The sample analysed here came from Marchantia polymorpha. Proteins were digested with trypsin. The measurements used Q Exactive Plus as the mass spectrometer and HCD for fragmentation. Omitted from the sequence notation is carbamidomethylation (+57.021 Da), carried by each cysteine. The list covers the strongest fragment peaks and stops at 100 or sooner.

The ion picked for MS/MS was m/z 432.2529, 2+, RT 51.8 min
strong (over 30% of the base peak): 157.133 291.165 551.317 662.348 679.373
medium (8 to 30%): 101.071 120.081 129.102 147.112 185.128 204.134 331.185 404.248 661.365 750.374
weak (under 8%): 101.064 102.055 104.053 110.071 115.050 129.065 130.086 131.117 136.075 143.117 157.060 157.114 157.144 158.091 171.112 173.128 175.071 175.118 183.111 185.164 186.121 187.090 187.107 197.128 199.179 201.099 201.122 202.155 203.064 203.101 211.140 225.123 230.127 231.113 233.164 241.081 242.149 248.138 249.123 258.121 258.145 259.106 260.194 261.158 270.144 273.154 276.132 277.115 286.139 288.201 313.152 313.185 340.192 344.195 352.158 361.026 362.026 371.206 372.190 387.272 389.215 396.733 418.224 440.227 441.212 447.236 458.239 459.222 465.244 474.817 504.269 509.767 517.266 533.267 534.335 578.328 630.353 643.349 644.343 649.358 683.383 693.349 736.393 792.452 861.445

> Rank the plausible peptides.
ALQFISGK
Confidence in the match: confident, 99%
Other contenders: nothing close

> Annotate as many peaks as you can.
157.13,a(2)
291.17,y(3)
551.32,y(5)
662.35,y(6)-NH3
679.37,y(6)
185.13,b(2)
101.07,Imm-Q
404.25,y(4)
331.19,y(6)-H2O 2+
129.10,y(1)-H2O
204.13,y(2)
147.11,y(1)
661.37,y(6)-H2O
120.08,Imm-F
276.13,int. QF
389.22,int. LQF
313.19,b(3)
242.15,int. LQ
248.14,int. QF-CO
130.09,y(1)-NH3
233.16,int. FI-CO
186.12,y(2)-H2O
273.15,y(3)-H2O
201.12,int. IS
261.16,int. FI
792.45,y(7)
173.13,int. IS-CO
340.19,y(6) 2+
183.11,int. IS-H2O
187.11,y(2)-NH3
258.15,int. ISG
396.73,y(7) 2+
643.35,b(6)-NH3

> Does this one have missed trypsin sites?
No missed cleavages.

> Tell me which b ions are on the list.
b2 and b3.

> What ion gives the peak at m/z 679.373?
mz=679.373; ion=y(6); description=the last 6 residues (QFISGK), charge 1+